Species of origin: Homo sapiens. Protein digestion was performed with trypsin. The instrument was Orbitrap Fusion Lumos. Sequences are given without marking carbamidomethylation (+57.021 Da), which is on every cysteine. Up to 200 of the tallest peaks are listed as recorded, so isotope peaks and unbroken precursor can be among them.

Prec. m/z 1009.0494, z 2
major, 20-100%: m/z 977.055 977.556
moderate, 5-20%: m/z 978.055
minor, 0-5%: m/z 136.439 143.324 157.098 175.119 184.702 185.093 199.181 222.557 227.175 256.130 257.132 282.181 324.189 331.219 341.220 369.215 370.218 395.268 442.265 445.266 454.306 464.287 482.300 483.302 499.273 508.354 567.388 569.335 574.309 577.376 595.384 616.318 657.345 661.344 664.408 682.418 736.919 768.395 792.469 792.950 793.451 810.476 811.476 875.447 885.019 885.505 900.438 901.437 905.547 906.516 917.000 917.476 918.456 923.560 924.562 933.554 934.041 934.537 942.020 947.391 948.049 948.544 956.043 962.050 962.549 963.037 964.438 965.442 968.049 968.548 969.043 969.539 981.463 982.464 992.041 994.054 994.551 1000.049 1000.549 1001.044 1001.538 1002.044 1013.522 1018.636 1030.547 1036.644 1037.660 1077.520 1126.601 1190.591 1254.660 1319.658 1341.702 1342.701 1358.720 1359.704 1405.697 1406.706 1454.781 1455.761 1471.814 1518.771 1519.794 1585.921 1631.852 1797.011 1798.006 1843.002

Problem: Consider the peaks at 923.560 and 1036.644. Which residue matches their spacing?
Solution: Delta = 113.084; match: leucine or isoleucine (L/I) (residue mass 113.084).

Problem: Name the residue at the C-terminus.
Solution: Arginine (R)

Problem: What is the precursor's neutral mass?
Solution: From (m/z − 1.00728) × 2 we get 2016.084 Da.

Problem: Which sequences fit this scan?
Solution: SPALLLSQLLPYM(ox)ENRR, probability 99%

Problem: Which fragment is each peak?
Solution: [(157.098, "a2"), (175.119, "y1"), (185.093, "b2"), (256.130, "b3"), (257.132, "b3 isotope"), (282.181, "internal PAL"), (331.219, "y2"), (341.220, "a4"), (369.215, "b4"), (370.218, "b4 isotope"), (395.268, "internal PALL"), (442.265, "internal LLSQ"), (445.266, "y3"), (454.306, "a5"), (464.287, "b5-H2O"), (482.300, "b5"), (483.302, "b5 isotope"), (508.354, "internal PALLL"), (567.388, "a6"), (574.309, "y4"), (577.376, "b6-H2O"), (595.384, "b6"), (657.345, "y5-CH4SO"), (664.408, "b7-H2O"), (682.418, "b7"), (792.469, "b8-H2O"), (793.451, "b8-NH3"), (810.476, "b8"), (811.476, "b8 isotope"), (905.547, "b9-H2O"), (923.560, "b9"), (924.562, "b9 isotope"), (964.438, "y7-NH3"), (965.442, "y7-NH3 isotope"), (977.055, "parent-CH4SO++"), (977.556, "parent-CH4SO++ isotope"), (978.055, "parent-CH4SO++ 2nd isotope"), (981.463, "y7"), (982.464, "y7 isotope"), (1000.049, "parent-H2O++"), (1000.549, "parent-NH3++"), (1001.044, "parent-NH3++ isotope"), (1001.538, "parent-NH3++ 2nd isotope"), (1002.044, "parent-NH3++ 3rd isotope"), (1018.636, "b10-H2O"), (1030.547, "y8-CH4SO"), (1036.644, "b10"), (1077.520, "y8-NH3"), (1358.720, "y11-CH4SO"), (1405.697, "y11-NH3"), (1406.706, "y11-NH3 isotope"), (1471.814, "y12-CH4SO"), (1518.771, "y12-NH3"), (1631.852, "y13-NH3"), (1843.002, "b16")]

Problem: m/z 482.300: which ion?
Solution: At m/z 482.300 the ion is b5, which denotes the first 5 residues (SPALL), charge 1+.

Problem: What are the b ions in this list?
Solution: b2, b3, b4, b5, b6, b7, b8, b9, b10 and b16.